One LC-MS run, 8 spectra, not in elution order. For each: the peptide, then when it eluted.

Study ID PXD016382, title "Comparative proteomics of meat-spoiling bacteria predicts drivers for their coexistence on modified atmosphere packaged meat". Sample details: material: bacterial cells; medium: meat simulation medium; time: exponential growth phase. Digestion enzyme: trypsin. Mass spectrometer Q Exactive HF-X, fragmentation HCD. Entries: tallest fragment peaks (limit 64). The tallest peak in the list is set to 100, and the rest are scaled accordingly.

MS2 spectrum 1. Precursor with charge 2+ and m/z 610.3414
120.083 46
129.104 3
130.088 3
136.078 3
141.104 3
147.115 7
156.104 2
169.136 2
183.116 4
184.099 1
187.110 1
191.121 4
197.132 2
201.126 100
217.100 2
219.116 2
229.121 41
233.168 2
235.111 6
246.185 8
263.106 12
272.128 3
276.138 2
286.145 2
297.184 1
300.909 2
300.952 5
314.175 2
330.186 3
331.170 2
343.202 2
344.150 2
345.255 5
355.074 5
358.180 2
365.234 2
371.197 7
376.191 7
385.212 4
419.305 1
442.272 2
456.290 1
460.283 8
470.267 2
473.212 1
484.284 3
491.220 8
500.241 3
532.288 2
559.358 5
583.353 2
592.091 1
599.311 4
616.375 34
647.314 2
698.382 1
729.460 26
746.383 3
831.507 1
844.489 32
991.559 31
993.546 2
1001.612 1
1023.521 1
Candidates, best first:
1. DLFDLGVDVVK: 0.99
Peaks accounted for:
m/z 120.08: immonium F
m/z 129.10: y1-H2O
m/z 130.09: y1-NH3
m/z 147.12: y1
m/z 201.13: a2
m/z 229.12: b2
m/z 235.11: internal-FD-CO
m/z 246.19: y2
m/z 263.11: internal-FD
m/z 272.13: internal-GVD
m/z 286.15: internal-DLG
m/z 314.18: internal-VDV
m/z 345.26: y3
m/z 358.18: b3-H2O
m/z 365.23: y7++
m/z 371.20: internal-GVDV
m/z 376.19: b3
m/z 385.21: internal-DLGV
m/z 442.27: y4-H2O
m/z 460.28: y4
m/z 473.21: b4-H2O
m/z 491.22: b4
m/z 559.36: y5
m/z 616.38: y6
m/z 729.46: y7
m/z 844.49: y8
m/z 991.56: y9
RT: 61.6 min

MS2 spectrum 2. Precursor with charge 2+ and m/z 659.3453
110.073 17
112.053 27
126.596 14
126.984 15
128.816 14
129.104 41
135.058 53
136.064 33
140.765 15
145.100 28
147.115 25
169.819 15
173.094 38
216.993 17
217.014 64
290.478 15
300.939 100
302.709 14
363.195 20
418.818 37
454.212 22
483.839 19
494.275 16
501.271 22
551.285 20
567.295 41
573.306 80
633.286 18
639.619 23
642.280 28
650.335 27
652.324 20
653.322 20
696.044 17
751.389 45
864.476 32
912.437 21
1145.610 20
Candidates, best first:
1. TASGHLVTSTSEK: 0.99
Peaks accounted for:
m/z 110.07: immonium H
m/z 129.10: y1-H2O
m/z 145.10: a2
m/z 147.12: y1
m/z 173.09: b2
m/z 363.20: y3
m/z 454.21: b5
m/z 501.27: y9++
m/z 567.30: b6
m/z 573.31: y11++
m/z 650.34: precursor-H2O++
m/z 652.32: y6
m/z 751.39: y7
m/z 864.48: y8
m/z 1145.61: y11
RT: 24.2 min

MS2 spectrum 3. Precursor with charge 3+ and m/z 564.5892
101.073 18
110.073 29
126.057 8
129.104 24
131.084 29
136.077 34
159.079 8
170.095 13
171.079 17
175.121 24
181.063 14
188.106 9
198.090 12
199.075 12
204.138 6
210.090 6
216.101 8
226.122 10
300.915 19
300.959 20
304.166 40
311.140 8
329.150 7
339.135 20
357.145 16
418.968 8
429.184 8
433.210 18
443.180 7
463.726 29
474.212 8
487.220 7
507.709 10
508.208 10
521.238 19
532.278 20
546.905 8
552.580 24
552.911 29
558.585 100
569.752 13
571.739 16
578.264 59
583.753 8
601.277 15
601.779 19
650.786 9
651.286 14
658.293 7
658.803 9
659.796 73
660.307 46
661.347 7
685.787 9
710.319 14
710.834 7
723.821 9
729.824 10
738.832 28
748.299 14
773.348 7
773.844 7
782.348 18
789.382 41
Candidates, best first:
1. QSGTYNDHEQVEER: 0.99
Peaks accounted for:
m/z 101.07: a1
m/z 110.07: immonium H
m/z 131.08: internal-GT-CO
m/z 136.08: immonium Y
m/z 159.08: internal-GT
m/z 175.12: y1
m/z 188.11: a2
m/z 198.09: b2-H2O
m/z 199.08: b2-NH3
m/z 216.10: b2
m/z 304.17: y2
m/z 357.15: b4-NH3
m/z 433.21: y3
m/z 443.18: b8-H2O++
m/z 463.73: y7++
m/z 507.71: b9-H2O++
m/z 508.21: b9-H2O++ M+1
m/z 521.24: y8++
m/z 532.28: y4
m/z 558.59: precursor-H2O+++
m/z 569.75: y9-NH3++
m/z 571.74: b10-H2O++
m/z 578.26: y9++
m/z 650.79: y10-H2O++
m/z 651.29: b6
m/z 659.80: y10++
m/z 685.79: b12-H2O++
m/z 710.32: y11++
m/z 729.82: y12-H2O++
m/z 738.83: y12++
m/z 748.30: b7-H2O
m/z 773.35: y13-H2O++
m/z 773.84: y13-H2O++ M+1
m/z 782.35: y13++
m/z 789.38: y6
RT: 24.8 min

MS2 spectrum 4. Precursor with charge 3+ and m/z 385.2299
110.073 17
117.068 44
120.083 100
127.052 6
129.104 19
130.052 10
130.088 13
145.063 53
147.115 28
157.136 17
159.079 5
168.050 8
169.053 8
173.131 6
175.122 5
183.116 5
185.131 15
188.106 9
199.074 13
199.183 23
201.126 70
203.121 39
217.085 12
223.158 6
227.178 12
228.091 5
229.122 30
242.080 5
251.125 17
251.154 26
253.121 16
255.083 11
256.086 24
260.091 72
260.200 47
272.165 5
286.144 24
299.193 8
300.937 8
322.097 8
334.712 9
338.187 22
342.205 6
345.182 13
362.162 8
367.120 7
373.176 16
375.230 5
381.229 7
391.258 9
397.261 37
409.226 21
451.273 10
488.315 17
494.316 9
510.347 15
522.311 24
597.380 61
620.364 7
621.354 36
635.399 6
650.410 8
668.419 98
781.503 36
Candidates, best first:
1. SGDLLASIHLK: 0.99
Peaks accounted for:
m/z 110.07: immonium H
m/z 117.07: a2
m/z 127.05: b2-H2O
m/z 129.10: y1-H2O
m/z 130.09: y1-NH3
m/z 145.06: b2
m/z 147.12: y1
m/z 157.14: internal-LA-CO
m/z 159.08: internal-AS
m/z 173.13: internal-SI-CO
m/z 183.12: internal-SI-H2O
m/z 185.13: internal-LA
m/z 199.18: internal-LL-CO
m/z 201.13: internal-SI
m/z 223.16: internal-IH-CO
m/z 227.18: internal-LL
m/z 229.12: internal-DL
m/z 242.08: b3-H2O
m/z 251.15: internal-IH
m/z 260.09: b3
m/z 260.20: y2
m/z 272.17: internal-LAS
m/z 286.14: internal-GDL
m/z 299.19: y5++
m/z 334.71: y6++
m/z 338.19: internal-SIH
m/z 342.21: internal-DLL
m/z 345.18: a4
m/z 373.18: b4
m/z 391.26: y7++
m/z 397.26: y3
m/z 409.23: internal-ASIH
m/z 451.27: internal-SIHL
m/z 510.35: y4
m/z 597.38: y5
m/z 650.41: y6-H2O
m/z 668.42: y6
m/z 781.50: y7
RT: 50.4 min

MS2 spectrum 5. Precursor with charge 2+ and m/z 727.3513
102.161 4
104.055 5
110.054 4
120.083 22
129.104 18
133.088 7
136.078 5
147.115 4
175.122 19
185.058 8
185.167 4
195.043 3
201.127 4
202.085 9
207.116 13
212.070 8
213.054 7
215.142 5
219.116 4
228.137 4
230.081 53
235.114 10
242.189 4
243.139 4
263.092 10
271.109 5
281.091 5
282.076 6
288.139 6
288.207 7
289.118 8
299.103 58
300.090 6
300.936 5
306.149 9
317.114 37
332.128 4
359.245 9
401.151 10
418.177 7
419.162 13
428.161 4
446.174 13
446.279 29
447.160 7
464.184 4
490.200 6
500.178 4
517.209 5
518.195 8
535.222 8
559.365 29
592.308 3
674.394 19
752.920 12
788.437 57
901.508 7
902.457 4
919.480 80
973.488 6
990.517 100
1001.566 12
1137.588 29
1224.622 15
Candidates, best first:
1. DNSFAMNDISALR: 0.99
Peaks accounted for:
m/z 104.06: immonium M
m/z 120.08: immonium F
m/z 175.12: y1
m/z 201.13: internal-IS
m/z 202.09: a2
m/z 212.07: b2-H2O
m/z 213.05: b2-NH3
m/z 219.12: internal-FA
m/z 230.08: b2
m/z 288.14: internal-SFA-H2O
m/z 288.21: y2
m/z 289.12: a3
m/z 299.10: b3-H2O
m/z 300.09: b3-NH3
m/z 306.15: internal-SFA
m/z 317.11: b3
m/z 359.25: y3
m/z 446.17: b4-H2O
m/z 446.28: y4
m/z 447.16: b4-NH3
m/z 464.18: b4
m/z 517.21: b5-H2O
m/z 518.20: b5-NH3
m/z 535.22: b5
m/z 559.37: y5
m/z 674.39: y6
m/z 788.44: y7
m/z 902.46: y8-NH3
m/z 919.48: y8
m/z 973.49: y9-NH3
m/z 990.52: y9
m/z 1137.59: y10
m/z 1224.62: y11
RT: 52.4 min

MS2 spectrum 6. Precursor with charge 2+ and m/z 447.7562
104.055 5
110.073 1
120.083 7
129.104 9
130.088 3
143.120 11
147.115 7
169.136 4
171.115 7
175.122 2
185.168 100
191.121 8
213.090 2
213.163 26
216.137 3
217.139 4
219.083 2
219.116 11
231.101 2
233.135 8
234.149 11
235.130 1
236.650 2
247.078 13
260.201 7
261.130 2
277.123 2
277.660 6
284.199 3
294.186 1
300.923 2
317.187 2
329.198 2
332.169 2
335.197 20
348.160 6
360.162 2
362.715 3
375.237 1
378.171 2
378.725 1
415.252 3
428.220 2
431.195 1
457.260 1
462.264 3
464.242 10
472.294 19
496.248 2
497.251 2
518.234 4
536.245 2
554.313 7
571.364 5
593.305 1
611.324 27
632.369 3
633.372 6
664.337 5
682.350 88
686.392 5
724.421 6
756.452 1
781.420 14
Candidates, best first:
1. LVAFETSK: 0.99
Peaks accounted for:
m/z 120.08: immonium F
m/z 129.10: y1-H2O
m/z 130.09: y1-NH3
m/z 143.12: internal-VA-CO
m/z 147.12: y1
m/z 171.12: internal-VA
m/z 185.17: a2
m/z 191.12: internal-AF-CO
m/z 213.09: internal-ET-H2O
m/z 213.16: b2
m/z 216.14: y2-H2O
m/z 219.12: internal-AF
m/z 231.10: internal-ET
m/z 234.15: y2
m/z 277.12: internal-FE
m/z 284.20: b3
m/z 317.19: y3-H2O
m/z 335.20: y3
m/z 348.16: internal-AFE
m/z 360.16: internal-FET-H2O
m/z 378.17: internal-FET
m/z 464.24: y4
m/z 593.31: y5-H2O
m/z 664.34: y6-H2O
m/z 682.35: y6
m/z 781.42: y7
RT: 37.7 min

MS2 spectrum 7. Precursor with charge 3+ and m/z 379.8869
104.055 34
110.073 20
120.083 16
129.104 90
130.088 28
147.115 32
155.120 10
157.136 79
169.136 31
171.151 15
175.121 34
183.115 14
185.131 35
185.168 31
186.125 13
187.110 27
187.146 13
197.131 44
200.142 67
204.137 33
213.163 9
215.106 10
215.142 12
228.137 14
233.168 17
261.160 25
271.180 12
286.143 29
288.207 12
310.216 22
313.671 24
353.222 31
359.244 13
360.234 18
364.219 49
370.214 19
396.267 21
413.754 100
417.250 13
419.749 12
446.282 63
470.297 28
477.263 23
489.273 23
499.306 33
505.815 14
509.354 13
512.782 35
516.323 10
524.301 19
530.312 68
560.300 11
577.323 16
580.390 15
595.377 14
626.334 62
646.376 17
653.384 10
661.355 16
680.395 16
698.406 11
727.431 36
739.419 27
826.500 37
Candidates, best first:
1. IADVIHEVGGK: 0.99
Peaks accounted for:
m/z 110.07: immonium H
m/z 129.10: y1-H2O
m/z 130.09: y1-NH3
m/z 147.12: y1
m/z 157.14: a2
m/z 185.13: b2
m/z 186.13: y2-H2O
m/z 187.11: y2-NH3
m/z 204.14: y2
m/z 261.16: y3
m/z 286.14: internal-ADV
m/z 313.67: y6++
m/z 370.21: y7++
m/z 419.75: y8++
m/z 477.26: y9++
m/z 489.27: y5
m/z 512.78: y10++
m/z 626.33: y6
m/z 739.42: y7
Likely co-fragmented peptide: AKPVIAIVGRPNVGK, charge 4, m/z 380.50; its peaks: b2 200.14, b4 396.27, y4 417.25, b5 509.35, b6 580.39, y7 727.43, y8 826.50
RT: 37.5 min

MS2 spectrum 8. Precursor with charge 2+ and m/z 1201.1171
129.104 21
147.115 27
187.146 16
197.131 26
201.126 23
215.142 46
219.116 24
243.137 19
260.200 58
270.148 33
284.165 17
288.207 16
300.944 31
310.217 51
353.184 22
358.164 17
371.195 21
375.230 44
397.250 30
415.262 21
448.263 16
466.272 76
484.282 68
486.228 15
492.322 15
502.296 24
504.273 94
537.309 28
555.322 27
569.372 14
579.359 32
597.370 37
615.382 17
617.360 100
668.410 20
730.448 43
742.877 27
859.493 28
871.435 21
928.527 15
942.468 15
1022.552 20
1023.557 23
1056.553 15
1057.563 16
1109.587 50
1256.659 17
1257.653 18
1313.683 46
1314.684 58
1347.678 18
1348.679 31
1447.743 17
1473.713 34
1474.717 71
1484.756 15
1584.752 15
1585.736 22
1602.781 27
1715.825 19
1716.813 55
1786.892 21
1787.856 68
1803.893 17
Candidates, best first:
1. LTLSSIANQC[Carbamidomethyl]GFSYEIIEDLK: 0.99
Peaks accounted for:
m/z 129.10: y1-H2O
m/z 147.12: y1
m/z 187.15: a2
m/z 197.13: b2-H2O
m/z 201.13: internal-LS
m/z 215.14: b2
m/z 243.14: internal-EI
m/z 260.20: y2
m/z 310.22: b3-H2O
m/z 358.16: internal-IED
m/z 375.23: y3
m/z 397.25: b4-H2O
m/z 415.26: b4
m/z 484.28: b5-H2O
m/z 502.30: b5
m/z 504.27: y4
m/z 597.37: b6-H2O
m/z 615.38: b6
m/z 617.36: y5
m/z 668.41: b7-H2O
m/z 730.45: y6
m/z 859.49: y7
m/z 928.53: b9
m/z 1022.55: y8
m/z 1023.56: y8 M+1
m/z 1109.59: y9
m/z 1256.66: y10
m/z 1257.65: y10 M+1
m/z 1313.68: y11
m/z 1314.68: y11 M+1
m/z 1473.71: y12
m/z 1584.75: y13-NH3
m/z 1715.83: y14
RT: 63.7 min